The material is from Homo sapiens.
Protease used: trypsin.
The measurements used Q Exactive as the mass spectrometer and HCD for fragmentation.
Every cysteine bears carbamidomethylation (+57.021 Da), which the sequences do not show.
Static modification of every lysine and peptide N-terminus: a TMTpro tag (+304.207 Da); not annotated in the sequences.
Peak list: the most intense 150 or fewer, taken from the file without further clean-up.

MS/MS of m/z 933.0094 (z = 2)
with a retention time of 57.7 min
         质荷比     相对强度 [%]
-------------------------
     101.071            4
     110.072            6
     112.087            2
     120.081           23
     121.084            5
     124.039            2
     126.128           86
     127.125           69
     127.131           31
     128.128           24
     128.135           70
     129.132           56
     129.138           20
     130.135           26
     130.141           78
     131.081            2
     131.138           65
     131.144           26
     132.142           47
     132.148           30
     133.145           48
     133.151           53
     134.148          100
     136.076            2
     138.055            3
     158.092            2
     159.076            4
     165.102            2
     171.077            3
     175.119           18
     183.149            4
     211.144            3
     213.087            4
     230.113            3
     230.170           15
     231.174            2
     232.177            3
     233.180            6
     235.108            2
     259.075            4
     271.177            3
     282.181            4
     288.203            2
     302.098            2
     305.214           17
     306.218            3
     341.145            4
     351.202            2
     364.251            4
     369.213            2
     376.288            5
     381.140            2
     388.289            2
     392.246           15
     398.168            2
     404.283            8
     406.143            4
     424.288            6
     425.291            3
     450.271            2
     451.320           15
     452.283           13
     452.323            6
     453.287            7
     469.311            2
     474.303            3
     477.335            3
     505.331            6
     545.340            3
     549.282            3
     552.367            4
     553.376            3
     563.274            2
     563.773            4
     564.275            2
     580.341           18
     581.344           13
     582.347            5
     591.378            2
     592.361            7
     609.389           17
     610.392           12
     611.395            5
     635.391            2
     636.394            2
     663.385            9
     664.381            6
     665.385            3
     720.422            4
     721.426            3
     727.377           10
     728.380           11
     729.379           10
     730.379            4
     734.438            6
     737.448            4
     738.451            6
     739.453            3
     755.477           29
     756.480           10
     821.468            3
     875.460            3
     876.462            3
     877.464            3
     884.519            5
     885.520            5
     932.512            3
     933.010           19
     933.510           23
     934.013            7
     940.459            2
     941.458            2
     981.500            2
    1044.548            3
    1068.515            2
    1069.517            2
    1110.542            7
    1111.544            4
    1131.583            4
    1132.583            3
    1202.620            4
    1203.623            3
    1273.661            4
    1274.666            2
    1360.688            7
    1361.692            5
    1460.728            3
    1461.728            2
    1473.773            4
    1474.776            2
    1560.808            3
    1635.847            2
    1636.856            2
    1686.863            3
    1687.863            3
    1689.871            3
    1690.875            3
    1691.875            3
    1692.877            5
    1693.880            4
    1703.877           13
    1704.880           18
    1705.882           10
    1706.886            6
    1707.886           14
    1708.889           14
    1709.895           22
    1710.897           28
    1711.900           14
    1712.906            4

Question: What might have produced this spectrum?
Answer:
1) SLSAASCEPLASVLR - 0.99

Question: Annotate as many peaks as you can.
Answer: 112.09: immonium R-NH3 | 126.13: reporter ion | 127.13: reporter ion | 127.13: reporter ion | 128.13: reporter ion | 128.14: reporter ion | 129.13: reporter ion | 129.14: reporter ion | 130.14: reporter ion | 130.14: reporter ion | 131.14: reporter ion | 131.14: reporter ion | 132.14: reporter ion | 132.15: reporter ion | 133.15: reporter ion | 133.15: reporter ion | 134.15: reporter ion | 158.09: y1-NH3 | 175.12: y1 | 230.11: int. SAA | 271.18: y2-NH3 | 282.18: int. PLA | 288.20: y2 | 305.21: intact tag | 306.22: intact tag iso1 | 364.25: a1 | 369.21: int. PLAS | 392.25: b1 | 474.30: y4 | 477.34: a2 | 505.33: b2 | 545.34: y5 | 592.36: b3 | 728.38: y14-H2O(2+) | 734.44: b5 | 738.45: y7-NH3 | 739.45: y7-NH3 iso1 | 755.48: y7 | 756.48: y7 iso1 | 821.47: b6 | 884.52: y8 | 885.52: y8 iso1 | 933.01: prec(2+) | 933.51: prec(2+) iso1 | 934.01: prec(2+) iso2 | 981.50: b7 | 1044.55: y9 | 1110.54: b8 | 1111.54: b8 iso1 | 1131.58: y10 | 1132.58: y10 iso1 | 1202.62: y11 | 1203.62: y11 iso1 | 1273.66: y12 | 1274.67: y12 iso1 | 1360.69: y13 | 1361.69: y13 iso1 | 1460.73: b12-H2O | 1461.73: b12-H2O iso1 | 1473.77: y14 | 1474.78: y14 iso1